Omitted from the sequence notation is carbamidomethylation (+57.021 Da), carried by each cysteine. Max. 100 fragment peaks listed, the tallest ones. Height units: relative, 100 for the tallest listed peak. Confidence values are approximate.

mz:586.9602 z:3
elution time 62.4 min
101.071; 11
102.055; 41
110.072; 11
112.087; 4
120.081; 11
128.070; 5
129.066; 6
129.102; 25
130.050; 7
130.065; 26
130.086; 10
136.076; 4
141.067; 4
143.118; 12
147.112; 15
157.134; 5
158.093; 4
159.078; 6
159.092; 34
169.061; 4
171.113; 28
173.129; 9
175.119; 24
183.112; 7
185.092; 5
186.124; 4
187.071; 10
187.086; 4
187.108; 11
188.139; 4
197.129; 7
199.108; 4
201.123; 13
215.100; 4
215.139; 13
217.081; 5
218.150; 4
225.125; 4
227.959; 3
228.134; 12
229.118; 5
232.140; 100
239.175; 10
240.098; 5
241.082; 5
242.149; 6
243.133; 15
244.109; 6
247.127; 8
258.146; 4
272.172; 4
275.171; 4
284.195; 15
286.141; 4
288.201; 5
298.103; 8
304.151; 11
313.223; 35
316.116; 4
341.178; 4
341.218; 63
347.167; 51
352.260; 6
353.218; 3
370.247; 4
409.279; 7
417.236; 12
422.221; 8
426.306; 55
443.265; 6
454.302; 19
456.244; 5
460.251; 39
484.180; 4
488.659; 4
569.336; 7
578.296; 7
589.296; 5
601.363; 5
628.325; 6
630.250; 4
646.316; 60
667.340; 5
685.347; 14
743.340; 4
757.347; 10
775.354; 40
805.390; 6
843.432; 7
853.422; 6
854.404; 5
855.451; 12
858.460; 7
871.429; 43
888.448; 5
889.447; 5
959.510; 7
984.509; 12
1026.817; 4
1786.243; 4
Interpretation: KLQEEGWLEGELN(deam)GR
Estimated confidence: confident
Monoisotopic mass: 1757.8584 Da
Precursor mass error: +0.2 ppm
Share of listed intensity explained: 44%
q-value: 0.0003
Protein: CD2-associated protein (CD2AP, Q9Y5K6)
Protein's organism: Homo sapiens
Measured neutral mass: 1757.859 Da
Order not fixed by the main ion series: K1-Q3
Peaks accounted for: 175.119: y1, 232.140: y2, 347.167: y3, 460.251: y4, 589.296: y5, 646.316: y6, 775.354: y7, 888.448: y8, 370.247: b3, 628.325: b5, 685.347: b6, 871.429: b7, 984.509: b8, 158.093: y1-NH3, 286.141: y5-H2O++, 757.347: y7-H2O, 353.218: b3-NH3, 667.340: b6-H2O, 853.422: b7-H2O, 854.404: b7-NH3, 843.432: a7, 298.103: internal-EEG-H2O, 316.116: internal-EEG, 101.071: imm. Q, 102.055: imm. E, 112.087: imm. R-NH3, 159.092: imm. W, 889.447: y8 iso1

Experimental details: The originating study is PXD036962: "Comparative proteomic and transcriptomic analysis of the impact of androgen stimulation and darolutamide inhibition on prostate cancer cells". The sample analysed here came from Homo sapiens. Proteolysis was carried out with trypsin. Instrument = Q Exactive Plus; fragmentation = HCD.